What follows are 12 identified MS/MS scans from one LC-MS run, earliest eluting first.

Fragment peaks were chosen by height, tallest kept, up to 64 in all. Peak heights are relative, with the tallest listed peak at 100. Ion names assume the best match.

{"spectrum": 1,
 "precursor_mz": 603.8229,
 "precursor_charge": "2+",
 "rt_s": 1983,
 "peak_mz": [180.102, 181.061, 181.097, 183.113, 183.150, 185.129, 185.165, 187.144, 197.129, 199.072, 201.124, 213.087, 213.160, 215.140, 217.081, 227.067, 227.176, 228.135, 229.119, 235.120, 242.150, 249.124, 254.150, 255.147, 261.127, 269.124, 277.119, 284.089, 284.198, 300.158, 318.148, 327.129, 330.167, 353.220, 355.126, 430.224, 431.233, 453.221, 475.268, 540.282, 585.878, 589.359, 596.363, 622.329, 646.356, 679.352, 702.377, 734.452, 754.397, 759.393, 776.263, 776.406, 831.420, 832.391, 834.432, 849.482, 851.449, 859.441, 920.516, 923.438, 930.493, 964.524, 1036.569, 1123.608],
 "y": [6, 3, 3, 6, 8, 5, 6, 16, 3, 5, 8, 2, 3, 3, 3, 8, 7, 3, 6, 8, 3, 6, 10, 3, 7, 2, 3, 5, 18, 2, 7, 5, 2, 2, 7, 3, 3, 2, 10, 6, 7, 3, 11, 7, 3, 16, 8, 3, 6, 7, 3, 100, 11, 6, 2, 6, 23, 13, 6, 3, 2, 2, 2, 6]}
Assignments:
mz,ion
475.268,y5
622.329,y6 +F
679.352,y7 +G
776.406,y8 +P
923.438,y9 +M(+15.99)
284.198,b3 +LGI
431.233,b4 +M(+15.99)
759.393,y8-NH3
859.441,y9-CH4SO
453.221,y9-H2O++
318.148,int. GIM(+15.99)
Plausible peptides:
#1 LGIM(+15.99)PGFGGSVR - strong
Modifications: oxidation on M4 | Chemical formula: C53H87N15O15S | Intensity explained: 39% | Bond coverage: 5 of 11 | Measured neutral mass: 1205.631 Da

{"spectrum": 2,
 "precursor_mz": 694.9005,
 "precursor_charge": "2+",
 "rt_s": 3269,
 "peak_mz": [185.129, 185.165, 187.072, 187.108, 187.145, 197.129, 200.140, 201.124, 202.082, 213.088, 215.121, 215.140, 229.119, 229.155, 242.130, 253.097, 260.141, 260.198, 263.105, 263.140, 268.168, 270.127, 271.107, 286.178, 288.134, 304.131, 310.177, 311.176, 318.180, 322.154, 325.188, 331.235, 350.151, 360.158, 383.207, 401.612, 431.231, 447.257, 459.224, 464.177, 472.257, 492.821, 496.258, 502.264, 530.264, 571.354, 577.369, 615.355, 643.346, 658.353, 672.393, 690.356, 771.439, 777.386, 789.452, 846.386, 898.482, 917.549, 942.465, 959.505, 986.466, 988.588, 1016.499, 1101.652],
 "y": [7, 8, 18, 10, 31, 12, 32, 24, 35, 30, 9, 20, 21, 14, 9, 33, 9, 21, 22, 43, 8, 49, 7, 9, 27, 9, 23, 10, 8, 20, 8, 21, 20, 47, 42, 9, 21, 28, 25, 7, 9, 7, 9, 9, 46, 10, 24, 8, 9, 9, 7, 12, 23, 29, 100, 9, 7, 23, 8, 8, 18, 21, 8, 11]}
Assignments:
mz,ion
260.198,y2 +LK
331.235,y3 +A
577.369,y5 +FV
789.452,y7 +PD
917.549,y8 +K
988.588,y9 +A
288.134,b2 +WT
472.257,b4 +LA
959.505,b8
771.439,y7-H2O
270.127,b2-H2O
383.207,b3-H2O
942.465,b8-NH3
260.141,a2
268.168,int. TLA-H2O
286.178,int. TLA
318.180,int. FVA
360.158,int. PDF
459.224,int. PDFV
530.264,int. PDFVA
643.346,int. PDFVAL
Plausible peptides:
#1 WTLAKPDFVALK - very strong
Modifications: none | Chemical formula: C68H105N15O16 | Intensity explained: 44% | Bond coverage: 8 of 11 | Measured neutral mass: 1387.786 Da

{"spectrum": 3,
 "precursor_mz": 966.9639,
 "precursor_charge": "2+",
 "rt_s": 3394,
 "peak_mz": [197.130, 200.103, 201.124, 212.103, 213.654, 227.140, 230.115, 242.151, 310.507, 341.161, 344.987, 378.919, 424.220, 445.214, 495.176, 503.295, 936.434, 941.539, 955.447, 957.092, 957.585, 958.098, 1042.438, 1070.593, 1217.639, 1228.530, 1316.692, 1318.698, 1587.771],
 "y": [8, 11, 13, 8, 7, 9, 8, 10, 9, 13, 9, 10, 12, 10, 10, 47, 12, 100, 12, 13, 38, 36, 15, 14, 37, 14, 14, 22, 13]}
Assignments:
mz,ion
503.295,y4
941.539,y8
1070.593,y9 +E
1217.639,y10 +F
1318.698,y11 +T
212.103,int. QT-H2O
230.115,int. QT
Plausible peptides:
#1 AEDNGQTFEPLIDVQTR - strong
Modifications: none | Chemical formula: C82H129N23O31 | Intensity explained: 44% | Bond coverage: 5 of 16 | Measured neutral mass: 1931.913 Da

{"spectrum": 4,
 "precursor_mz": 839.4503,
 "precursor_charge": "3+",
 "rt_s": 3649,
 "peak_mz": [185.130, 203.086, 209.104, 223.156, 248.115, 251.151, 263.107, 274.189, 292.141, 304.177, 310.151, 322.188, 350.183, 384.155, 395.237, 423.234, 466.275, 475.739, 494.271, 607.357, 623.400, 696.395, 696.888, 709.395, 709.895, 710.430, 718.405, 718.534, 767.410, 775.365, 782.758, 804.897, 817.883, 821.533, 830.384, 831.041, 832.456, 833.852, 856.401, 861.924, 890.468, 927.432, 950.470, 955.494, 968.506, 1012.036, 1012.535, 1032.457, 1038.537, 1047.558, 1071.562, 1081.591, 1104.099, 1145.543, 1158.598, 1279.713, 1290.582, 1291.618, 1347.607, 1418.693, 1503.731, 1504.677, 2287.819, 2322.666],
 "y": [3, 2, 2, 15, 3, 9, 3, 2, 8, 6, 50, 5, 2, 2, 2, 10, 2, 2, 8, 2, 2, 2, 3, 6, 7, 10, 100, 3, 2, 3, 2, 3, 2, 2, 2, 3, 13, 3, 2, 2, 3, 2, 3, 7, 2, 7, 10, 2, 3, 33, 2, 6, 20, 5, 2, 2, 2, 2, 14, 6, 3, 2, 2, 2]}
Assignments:
mz,ion
274.189,y2 +VR
623.400,y5 +HIV
710.430,y6 +S
968.506,y8 +EE
1081.591,y9 +L
718.405,y12++ +PTR
832.456,y14++ +ID
955.494,y16++ +MD
1012.036,y17++ +L
1047.558,y18++ +A
1104.099,y19++ +I
310.151,b3 +TAH
423.234,b4 +I
494.271,b5 +A
607.357,b6 +L
304.177,b6++
709.395,y12-H2O++
709.895,y12-NH3++
767.410,y13-NH3++
1038.537,y18-H2O++
292.141,b3-H2O
1418.693,b13-NH3
395.237,a4
466.275,a5
185.130,int. IA
209.104,int. AH
223.156,int. HI-CO
251.151,int. HI
322.188,int. AHI
1012.535,y17++ M+1
Plausible peptides:
#1 TAHIALMDIDPTRLEESHIVVR - very strong
Modifications: none | Chemical formula: C109H182N32O34S | Intensity explained: 80% | Bond coverage: 11 of 21 | Measured neutral mass: 2515.329 Da

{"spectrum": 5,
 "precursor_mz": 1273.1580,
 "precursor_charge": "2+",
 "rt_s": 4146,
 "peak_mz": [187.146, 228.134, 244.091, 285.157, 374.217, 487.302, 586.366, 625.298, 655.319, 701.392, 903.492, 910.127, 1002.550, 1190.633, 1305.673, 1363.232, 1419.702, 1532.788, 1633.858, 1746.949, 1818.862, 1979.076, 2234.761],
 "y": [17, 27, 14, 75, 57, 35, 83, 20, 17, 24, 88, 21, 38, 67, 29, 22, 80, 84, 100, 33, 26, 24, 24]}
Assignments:
mz,ion
374.217,y3 +AQR
487.302,y4 +I
586.366,y5 +V
701.392,y6 +D
903.492,y8 +TT
1002.550,y9 +V
1190.633,y11 +ST
1305.673,y12 +D
1419.702,y13 +N
1532.788,y14 +L
1633.858,y15 +T
1746.949,y16 +L
285.157,b3 +AVN
228.134,int. NL
244.091,int. NE
Plausible peptides:
#1 AVNLNEGTLTLNDSTVTTDVIAQR - very strong
Modifications: none | Chemical formula: C106H181N31O41 | Intensity explained: 83% | Bond coverage: 13 of 23 | Measured neutral mass: 2544.301 Da

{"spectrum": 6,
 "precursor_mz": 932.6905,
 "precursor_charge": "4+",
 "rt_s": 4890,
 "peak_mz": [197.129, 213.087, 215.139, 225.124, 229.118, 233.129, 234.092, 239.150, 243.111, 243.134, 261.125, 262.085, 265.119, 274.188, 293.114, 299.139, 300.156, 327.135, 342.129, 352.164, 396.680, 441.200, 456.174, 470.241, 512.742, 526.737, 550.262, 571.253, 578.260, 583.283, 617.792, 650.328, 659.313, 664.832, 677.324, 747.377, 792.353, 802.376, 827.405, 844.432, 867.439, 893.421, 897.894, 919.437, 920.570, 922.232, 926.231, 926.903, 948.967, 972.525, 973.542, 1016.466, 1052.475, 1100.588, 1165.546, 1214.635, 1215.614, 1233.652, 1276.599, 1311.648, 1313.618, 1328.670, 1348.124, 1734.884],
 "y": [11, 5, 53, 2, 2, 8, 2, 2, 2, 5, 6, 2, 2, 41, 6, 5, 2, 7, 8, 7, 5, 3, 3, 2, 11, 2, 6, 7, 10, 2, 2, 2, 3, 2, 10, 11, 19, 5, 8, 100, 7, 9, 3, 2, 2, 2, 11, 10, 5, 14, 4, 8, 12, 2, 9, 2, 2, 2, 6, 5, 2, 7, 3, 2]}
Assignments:
mz,ion
274.188,y2 +VR
650.328,y5 +FND
747.377,y6 +P
844.432,y7 +P
972.525,y8 +K
1100.588,y9 +Q
1214.635,y10 +N
1328.670,y11 +N
664.832,y11++
867.439,y14++ +YEI
948.967,y15++ +Y
243.134,b2 +EI
827.405,y7-NH3
1311.648,y11-NH3
225.124,b2-H2O
802.376,b7-H2O
1016.466,b9-H2O
1276.599,b11-H2O
215.139,a2
213.087,int. PD
229.118,int. EV
233.129,int. PY-CO
234.092,int. C(+57.02)T-CO
243.111,int. NQ
261.125,int. PY
262.085,int. C(+57.02)T
265.119,int. TY
293.114,int. YE
299.139,int. YY-CO
327.135,int. YY
342.129,int. PDE
352.164,int. HVD
441.200,int. PDEV
456.174,int. YYE
571.253,int. PPFND
578.260,int. PDEVH
677.324,int. PDEVHV
Plausible peptides:
#1 EIPDEVHVDPYLC(+57.02)TYYYEINNQKPPFNDVR - strong
Modifications: carbamidomethylation on C13 | Chemical formula: C169H243N41O53S | Intensity explained: 73% | Bond coverage: 11 of 29 | Measured neutral mass: 3726.733 Da

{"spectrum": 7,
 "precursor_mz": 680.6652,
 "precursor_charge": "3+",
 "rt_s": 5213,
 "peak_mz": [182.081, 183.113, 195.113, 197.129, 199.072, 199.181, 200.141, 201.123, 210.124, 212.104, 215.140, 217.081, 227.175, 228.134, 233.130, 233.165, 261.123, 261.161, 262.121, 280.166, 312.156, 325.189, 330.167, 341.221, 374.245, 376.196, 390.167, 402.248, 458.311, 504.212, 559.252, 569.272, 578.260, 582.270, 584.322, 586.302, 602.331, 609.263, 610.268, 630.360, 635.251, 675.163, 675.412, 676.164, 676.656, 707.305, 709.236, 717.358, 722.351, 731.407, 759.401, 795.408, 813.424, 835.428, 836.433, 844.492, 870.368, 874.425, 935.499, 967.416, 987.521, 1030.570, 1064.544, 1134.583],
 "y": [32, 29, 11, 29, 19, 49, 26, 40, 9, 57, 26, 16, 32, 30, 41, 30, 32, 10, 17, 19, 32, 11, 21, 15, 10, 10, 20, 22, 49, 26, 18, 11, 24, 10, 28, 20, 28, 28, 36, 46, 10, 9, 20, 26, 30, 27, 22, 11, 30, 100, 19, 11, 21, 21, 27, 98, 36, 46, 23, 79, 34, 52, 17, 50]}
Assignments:
mz,ion
578.260,y5
707.305,y6 +E
870.368,y7 +Y
967.416,y8 +P
228.134,b2 +QV
341.221,b3 +I
602.331,b5 +FN
813.424,b7 +PN
210.124,b2-H2O
584.322,b5-H2O
795.408,b7-H2O
200.141,a2
Plausible peptides:
#1 QVIFNPNLFPYENMEGK - strong
Modifications: none | Chemical formula: C94H138N22O27S | Intensity explained: 18% | Bond coverage: 8 of 16 | Measured neutral mass: 2038.974 Da

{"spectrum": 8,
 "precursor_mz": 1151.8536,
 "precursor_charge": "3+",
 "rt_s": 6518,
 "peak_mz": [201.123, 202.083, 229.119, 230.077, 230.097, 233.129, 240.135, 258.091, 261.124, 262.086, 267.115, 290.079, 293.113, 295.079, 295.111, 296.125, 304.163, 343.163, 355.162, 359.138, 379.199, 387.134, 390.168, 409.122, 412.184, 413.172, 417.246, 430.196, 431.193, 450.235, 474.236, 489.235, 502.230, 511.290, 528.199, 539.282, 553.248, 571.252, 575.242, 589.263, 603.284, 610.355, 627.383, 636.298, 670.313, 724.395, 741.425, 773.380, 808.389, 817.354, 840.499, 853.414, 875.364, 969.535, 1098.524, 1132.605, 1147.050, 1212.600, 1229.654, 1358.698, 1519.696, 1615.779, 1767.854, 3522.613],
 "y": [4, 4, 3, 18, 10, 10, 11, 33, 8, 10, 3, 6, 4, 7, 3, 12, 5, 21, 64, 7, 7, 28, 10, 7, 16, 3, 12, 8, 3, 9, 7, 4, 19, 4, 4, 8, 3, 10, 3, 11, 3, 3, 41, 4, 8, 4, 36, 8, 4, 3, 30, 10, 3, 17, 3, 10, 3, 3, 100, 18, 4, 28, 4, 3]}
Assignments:
mz,ion
304.163,y2 +ER
417.246,y3 +L
627.383,y5 +PI
741.425,y6 +N
840.499,y7 +V
969.535,y8 +E
1132.605,y9 +Y
1229.654,y10 +P
1358.698,y11 +E
1615.779,y13 +PC(+57.02)
808.389,y13++
230.077,b2 +ND
343.163,b3 +L
430.196,b4 +S
610.355,y5-NH3
724.395,y6-NH3
412.184,b4-H2O
413.172,b4-NH3
575.242,b5-H2O
817.354,b8-H2O
202.083,a2
201.123,int. LS
229.119,int. DL
230.097,int. PC(+57.02)-CO
233.129,int. PY-CO
258.091,int. PC(+57.02)
261.124,int. PY
262.086,int. NM(+15.99)
267.115,int. M(+15.99)F-CO
290.079,int. C(+57.02)E
293.113,int. YE
295.079,int. M(+15.99)M(+15.99)
295.111,int. M(+15.99)F
359.138,int. TPC(+57.02)
387.134,int. PC(+57.02)E
390.168,int. EPY
409.122,int. NM(+15.99)M(+15.99)
489.235,int. PYEV
Plausible peptides:
#1 NDLSYAGNFLNM(+15.99)M(+15.99)FSTPC(+57.02)EPYEVNPILER - strong
Modifications: oxidation on M12, oxidation on M13 and carbamidomethylation on C18 | Chemical formula: C151H225N37O50S3 | Intensity explained: 70% | Bond coverage: 13 of 28 | Measured neutral mass: 3452.539 Da

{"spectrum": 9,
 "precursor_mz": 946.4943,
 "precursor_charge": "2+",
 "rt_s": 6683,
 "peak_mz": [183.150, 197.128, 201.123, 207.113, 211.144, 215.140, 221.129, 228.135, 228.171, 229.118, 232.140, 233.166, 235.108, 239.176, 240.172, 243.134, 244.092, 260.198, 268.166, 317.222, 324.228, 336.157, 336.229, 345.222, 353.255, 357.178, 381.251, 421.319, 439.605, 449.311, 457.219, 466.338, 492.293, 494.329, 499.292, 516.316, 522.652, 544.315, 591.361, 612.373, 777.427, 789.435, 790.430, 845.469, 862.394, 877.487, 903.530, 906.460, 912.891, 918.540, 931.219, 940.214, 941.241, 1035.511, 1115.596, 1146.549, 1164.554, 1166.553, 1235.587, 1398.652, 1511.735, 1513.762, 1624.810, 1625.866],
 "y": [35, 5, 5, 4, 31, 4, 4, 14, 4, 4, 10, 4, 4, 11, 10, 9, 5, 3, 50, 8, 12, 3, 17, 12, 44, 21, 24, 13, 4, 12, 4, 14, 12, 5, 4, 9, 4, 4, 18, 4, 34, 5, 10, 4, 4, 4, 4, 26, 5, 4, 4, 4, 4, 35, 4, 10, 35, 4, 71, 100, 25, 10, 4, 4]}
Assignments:
mz,ion
232.140,y2 +GR
345.222,y3 +L
492.293,y4 +F
591.361,y5 +V
777.427,y7 +GE
906.460,y8 +E
1035.511,y9 +E
1164.554,y10 +E
1235.587,y11 +A
1398.652,y12 +Y
1511.735,y13 +L
1624.810,y14 +L
268.166,b3 +LGP
381.251,b4 +L
494.329,b5 +L
1146.549,y10-H2O
240.172,a3
353.255,a4
466.338,a5
183.150,int. PL-CO
201.123,int. EV-CO
207.113,int. YA-CO
211.144,int. PL
229.118,int. EV
235.108,int. YA
324.228,int. PLL
Plausible peptides:
#1 LGPLLYAEEEGEVFLGR - very strong
Modifications: none | Chemical formula: C87H134N20O27 | Intensity explained: 72% | Bond coverage: 12 of 16 | Measured neutral mass: 1890.974 Da

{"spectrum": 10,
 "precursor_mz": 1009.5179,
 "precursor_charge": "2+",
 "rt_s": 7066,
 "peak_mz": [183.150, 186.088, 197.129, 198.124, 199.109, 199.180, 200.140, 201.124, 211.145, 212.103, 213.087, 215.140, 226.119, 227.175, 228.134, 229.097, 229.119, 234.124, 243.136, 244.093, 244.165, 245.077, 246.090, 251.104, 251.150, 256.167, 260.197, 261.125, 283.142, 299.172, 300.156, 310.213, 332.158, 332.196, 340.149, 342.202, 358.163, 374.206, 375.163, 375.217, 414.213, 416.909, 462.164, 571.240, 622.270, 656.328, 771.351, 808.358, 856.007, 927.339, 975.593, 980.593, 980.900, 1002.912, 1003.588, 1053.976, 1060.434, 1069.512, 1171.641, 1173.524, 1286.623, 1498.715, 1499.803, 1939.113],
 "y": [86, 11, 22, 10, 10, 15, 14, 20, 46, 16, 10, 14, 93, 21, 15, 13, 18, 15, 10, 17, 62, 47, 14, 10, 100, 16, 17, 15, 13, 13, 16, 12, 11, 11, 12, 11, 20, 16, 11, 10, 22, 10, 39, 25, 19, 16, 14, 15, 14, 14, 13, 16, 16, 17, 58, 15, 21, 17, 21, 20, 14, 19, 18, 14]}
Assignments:
mz,ion
244.165,y2 +PK
251.150,b2 +IH
414.213,b3 +Y
1060.434,b9
1173.524,b10 +I
Plausible peptides:
#1 IHYEGMDDVILLDFLPK - strong
Modifications: none | Chemical formula: C94H144N20O27S | Intensity explained: 16% | Bond coverage: 5 of 16 | Measured neutral mass: 2017.021 Da

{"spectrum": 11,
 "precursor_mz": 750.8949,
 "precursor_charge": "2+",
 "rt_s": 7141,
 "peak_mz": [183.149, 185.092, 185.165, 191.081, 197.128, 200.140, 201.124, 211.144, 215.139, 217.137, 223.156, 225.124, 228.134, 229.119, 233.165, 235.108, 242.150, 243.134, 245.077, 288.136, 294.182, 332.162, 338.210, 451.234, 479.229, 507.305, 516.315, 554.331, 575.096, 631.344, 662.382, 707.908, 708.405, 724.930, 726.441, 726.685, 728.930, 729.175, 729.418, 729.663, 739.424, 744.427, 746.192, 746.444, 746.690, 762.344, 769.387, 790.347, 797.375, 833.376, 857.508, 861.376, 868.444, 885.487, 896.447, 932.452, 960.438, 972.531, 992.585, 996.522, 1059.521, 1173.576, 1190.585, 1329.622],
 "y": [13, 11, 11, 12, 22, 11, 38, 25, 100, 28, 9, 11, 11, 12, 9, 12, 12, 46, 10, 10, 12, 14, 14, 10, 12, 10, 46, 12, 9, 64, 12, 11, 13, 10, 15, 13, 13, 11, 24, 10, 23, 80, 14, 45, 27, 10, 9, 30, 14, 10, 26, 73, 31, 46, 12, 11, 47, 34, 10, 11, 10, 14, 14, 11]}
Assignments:
mz,ion
294.182,y2 +FK
554.331,y4 +FL
885.487,y7 +PSF
243.134,b2 +EI
868.444,y7-NH3
996.522,y8-H2O
225.124,b2-H2O
338.210,b3-H2O
215.139,a2
332.162,int. PSF
479.229,int. PSFF
Plausible peptides:
#1 EILMEPSFFLFK - strong
Modifications: none | Chemical formula: C74H109N13O18S | Intensity explained: 23% | Bond coverage: 4 of 11 | Measured neutral mass: 1499.775 Da

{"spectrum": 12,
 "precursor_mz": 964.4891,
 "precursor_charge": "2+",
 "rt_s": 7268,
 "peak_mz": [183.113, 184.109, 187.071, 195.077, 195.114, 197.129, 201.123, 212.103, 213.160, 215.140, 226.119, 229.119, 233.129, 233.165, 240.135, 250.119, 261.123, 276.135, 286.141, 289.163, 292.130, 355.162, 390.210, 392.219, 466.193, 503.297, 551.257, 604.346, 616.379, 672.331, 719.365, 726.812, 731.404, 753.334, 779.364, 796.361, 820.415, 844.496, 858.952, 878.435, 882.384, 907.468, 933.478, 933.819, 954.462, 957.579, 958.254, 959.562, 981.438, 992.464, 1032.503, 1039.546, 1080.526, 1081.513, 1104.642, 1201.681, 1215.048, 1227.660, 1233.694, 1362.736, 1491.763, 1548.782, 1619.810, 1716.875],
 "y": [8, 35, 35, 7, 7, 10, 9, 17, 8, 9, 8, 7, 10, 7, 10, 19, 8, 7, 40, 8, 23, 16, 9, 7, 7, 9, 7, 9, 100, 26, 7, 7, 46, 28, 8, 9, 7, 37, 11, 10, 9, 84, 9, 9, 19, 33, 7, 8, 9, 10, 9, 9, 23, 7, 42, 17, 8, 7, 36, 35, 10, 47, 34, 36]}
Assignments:
mz,ion
289.163,y2 +NR
390.210,y3 +T
503.297,y4 +L
616.379,y5 +L
731.404,y6 +D
844.496,y7 +L
957.579,y8 +L
1104.642,y9 +F
1233.694,y10 +E
1362.736,y11 +E
1491.763,y12 +E
1548.782,y13 +G
1619.810,y14 +A
1716.875,y15 +P
858.952,y15++
907.468,y16++ +P
212.103,b2 +NP
195.077,b2-NH3
292.130,b3-NH3
184.109,a2
187.071,int. GE
195.114,int. PP
197.129,int. LT-H2O
201.123,int. LD-CO
215.140,int. LT
226.119,int. PAG
229.119,int. LD
355.162,int. PAGE
Plausible peptides:
#1 NPPAGEEEFLLDLLTNR - very strong
Modifications: none | Chemical formula: C85H134N22O29 | Intensity explained: 65% | Bond coverage: 15 of 16 | Measured neutral mass: 1926.964 Da

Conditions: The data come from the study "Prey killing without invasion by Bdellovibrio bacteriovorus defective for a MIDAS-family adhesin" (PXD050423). Recorded for this sample: organism: Escherichia coli prey with Bdellovibrio bacteriovorus predator; strain: B. bacteriovorus HD100 Δbd0875 on E. coli S17-1; material: empty bdelloplasts enriched by Percoll gradient; genotype: predator deletion of bd0875 (MIDAS adhesin). The proteins were cleaved with trypsin. Spectra from Q Exactive, fragmentation method HCD.